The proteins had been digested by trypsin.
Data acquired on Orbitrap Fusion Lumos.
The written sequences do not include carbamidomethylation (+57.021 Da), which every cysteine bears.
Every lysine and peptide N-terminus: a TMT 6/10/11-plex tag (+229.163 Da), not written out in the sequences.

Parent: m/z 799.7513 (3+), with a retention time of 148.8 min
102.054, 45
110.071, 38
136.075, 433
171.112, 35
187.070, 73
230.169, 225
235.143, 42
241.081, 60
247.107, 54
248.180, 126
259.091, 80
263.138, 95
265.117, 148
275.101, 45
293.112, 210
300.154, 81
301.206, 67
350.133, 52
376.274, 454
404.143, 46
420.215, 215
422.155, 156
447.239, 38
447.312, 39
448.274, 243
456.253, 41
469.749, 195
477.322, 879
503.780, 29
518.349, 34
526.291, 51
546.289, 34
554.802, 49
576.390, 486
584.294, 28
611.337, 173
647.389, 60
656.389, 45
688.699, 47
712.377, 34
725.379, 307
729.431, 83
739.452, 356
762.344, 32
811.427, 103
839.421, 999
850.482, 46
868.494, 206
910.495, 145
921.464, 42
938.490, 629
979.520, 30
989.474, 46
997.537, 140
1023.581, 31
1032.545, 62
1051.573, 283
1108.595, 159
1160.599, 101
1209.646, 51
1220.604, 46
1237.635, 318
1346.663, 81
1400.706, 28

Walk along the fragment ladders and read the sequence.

Precursor m/z 799.7513, charge 3+, neutral mass 2396.232 Da.

y series from the C-terminal end, starting value H2O + H+ (19.018):
y1 376.274: +357.256 = K(+229.16)
y2 477.322: +101.048 = T
y3 576.390: +99.068 = V
y4 739.452: +163.062 = Y
y5 868.494: +129.042 = E
y6 997.537: +129.043 = E
y7 1160.599: +163.062 = Y
y(n) 1346.663: +186.064 = a gap consistent with W, or A + D, or E + G
Going from the last y ion to the whole peptide (MH+): 1050.58 = a gap, left open

The b series is read from the N-terminus and starts from a proton (1.007):
b1 301.206: +300.199 = A with the terminal +229.16
b2 448.274: +147.068 = F
b3 611.337: +163.063 = Y
b4 725.379: +114.042 = N
b5 839.421: +114.042 = N
b6 938.490: +99.069 = V
b7 1051.573: +113.083 = L/I
b8 1108.595: +57.022 = G
b9 1237.635: +129.040 = E
b10 1400.706: +163.071 = Y

The matching sequence is AFYNNVLGEYEEYVTK, which has a calculated mass of 2396.231 Da. Caveat: nothing in these steps tells L from I.

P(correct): 99%
Labelled peaks:
ion	m/z
imm. E	102.054
imm. Y	136.075
int(LG)	171.112
int(GE)	187.070
tag ion	230.169
int(YV-CO)	235.143
int(EE-H2O)	241.081
int(EE)	259.091
int(YV)	263.138
int(EY-CO)	265.117
int(EY-H2O)	275.101
int(EY)	293.112
int(LGE)	300.154
b1	301.206
int(GEY)	350.133
y1	376.274
int(EYE-H2O)	404.143
int(EYE)	422.155
b2	448.274
y2	477.322
y3	576.390
b3	611.337
b4	725.379
y4	739.452
a5	811.427
b5	839.421
y5-H2O	850.482
y5	868.494
a6	910.495
b6-NH3	921.464
b6	938.490
y6-H2O	979.520
y6	997.537
a7	1023.581
b7	1051.573
b8	1108.595
y7	1160.599
a9	1209.646
b9-NH3	1220.604
b9	1237.635
y9	1346.663
b10	1400.706